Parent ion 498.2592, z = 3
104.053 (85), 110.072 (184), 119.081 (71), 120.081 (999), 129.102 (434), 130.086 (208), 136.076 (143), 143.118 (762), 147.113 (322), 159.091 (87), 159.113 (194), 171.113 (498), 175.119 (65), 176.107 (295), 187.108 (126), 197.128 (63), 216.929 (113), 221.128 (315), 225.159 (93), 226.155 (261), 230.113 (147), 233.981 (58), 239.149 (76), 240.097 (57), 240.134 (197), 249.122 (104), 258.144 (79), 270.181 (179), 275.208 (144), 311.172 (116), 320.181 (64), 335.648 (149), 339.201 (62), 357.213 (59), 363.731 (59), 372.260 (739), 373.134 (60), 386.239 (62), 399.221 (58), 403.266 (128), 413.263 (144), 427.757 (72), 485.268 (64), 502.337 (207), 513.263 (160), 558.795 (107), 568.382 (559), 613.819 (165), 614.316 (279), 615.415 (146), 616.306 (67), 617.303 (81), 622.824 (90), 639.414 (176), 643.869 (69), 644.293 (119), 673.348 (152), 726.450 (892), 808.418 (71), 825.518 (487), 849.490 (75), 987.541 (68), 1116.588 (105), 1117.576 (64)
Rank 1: FTQEDEQLVQKK
Estimated confidence: 99%
Modifications: none | Molecular formula: C65H105N17O23 | Calculated mass: 1491.7569 Da | Mass error: -0.8 ppm | Bond coverage: 9 of 11 | Organism: Mus musculus | Measured neutral mass: 1491.756 Da
Matched peaks: 120.08 -> Imm-F; 129.10 -> y1-H2O; 130.09 -> y1-NH3; 147.11 -> y1; 221.13 -> a2; 249.12 -> b2; 275.21 -> y2; 363.73 -> y6-NH3²⁺; 373.13 -> int(QED); 386.24 -> y3-NH3; 403.27 -> y3; 427.76 -> y7-H2O²⁺; 485.27 -> y8-H2O²⁺; 502.34 -> y4; 558.80 -> y9²⁺; 613.82 -> y10-H2O²⁺; 614.32 -> y10-NH3²⁺; 615.42 -> y5; 622.82 -> y10²⁺; 673.35 -> y11²⁺; 726.45 -> y6-NH3; 987.54 -> y8; 1116.59 -> y9

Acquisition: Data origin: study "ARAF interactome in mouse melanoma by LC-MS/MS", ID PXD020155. The sample originates from Mus musculus. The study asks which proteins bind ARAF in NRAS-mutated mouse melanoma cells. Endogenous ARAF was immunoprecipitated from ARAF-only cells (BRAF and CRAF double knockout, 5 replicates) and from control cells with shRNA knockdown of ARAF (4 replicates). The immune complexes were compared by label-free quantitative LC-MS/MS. Peptides were produced with trypsin as the protease. Recorded with HCD fragmentation (instrument: Q Exactive HF-X).